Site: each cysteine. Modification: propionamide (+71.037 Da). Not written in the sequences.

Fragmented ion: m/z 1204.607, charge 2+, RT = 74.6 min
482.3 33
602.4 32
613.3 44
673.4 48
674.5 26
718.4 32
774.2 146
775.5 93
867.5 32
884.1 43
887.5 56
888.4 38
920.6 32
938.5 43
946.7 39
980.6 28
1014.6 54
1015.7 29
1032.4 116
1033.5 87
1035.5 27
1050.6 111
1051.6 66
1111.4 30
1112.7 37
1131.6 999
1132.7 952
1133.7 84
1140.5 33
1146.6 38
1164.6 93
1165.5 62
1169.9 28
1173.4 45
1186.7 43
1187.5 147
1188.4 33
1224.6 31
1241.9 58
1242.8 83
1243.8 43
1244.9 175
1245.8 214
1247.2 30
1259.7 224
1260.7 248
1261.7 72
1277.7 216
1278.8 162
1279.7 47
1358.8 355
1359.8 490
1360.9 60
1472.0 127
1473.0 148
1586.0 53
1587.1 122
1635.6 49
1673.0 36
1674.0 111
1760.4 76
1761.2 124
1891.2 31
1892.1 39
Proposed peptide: ELSSTMSSNINLPFITATAEGPK
Confidence: secure, 99%
Other contenders: nothing close
Modifications: none | Theoretical neutral mass: 2407.1941 Da | Explained intensity: 49% | Backbone bonds with an ion: 10 of 22 | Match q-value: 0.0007 | Source protein: Chaperone protein DnaK (dnaK, Q182E8) | Location: 244-266 | Protein's organism: Clostridioides difficile | Precursor neutral mass: 2407.199 Da | Order not shown by the fragments: E1-S7, P13-F14, T18-K23
Peak assignments: y6 602.4; y7 673.4; y7 isotope 674.5; b7-H2O 718.4; y8 774.2; y9 887.5; y9 isotope 888.4; b9-NH3 920.6; b10-H2O 1032.4; b10 1050.6; b10 isotope 1051.6; y11 1131.6; b11-H2O 1146.6; b11 1164.6; b11 isotope 1165.5; y12 1244.9; b12-H2O 1259.7; b12-NH3 1260.7; b12-NH3 isotope 1261.7; b12 1277.7; b12 isotope 1278.8; y13 1358.8; y14 1472.0; y15 1586.0; y16 1673.0

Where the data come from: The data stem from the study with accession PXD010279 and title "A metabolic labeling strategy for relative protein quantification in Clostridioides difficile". organism=Clostridioides difficile 630. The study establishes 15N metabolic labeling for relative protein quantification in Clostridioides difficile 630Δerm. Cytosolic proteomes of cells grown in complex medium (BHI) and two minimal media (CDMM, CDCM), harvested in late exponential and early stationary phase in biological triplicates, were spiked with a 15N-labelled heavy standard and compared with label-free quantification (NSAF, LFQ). Sample conditions: strain: 630Δerm; material: cells; extract: cytosolic protein fraction; medium: brain heart infusion (BHI) complex medium; time: late exponential phase; internal standard: 15N-labelled cells grown on 15N-CDCM. Protease: trypsin. MS instrument: LTQ Orbitrap Velos | fragmentation: CID. The fragment scans are low resolution (about ±0.5 m/z).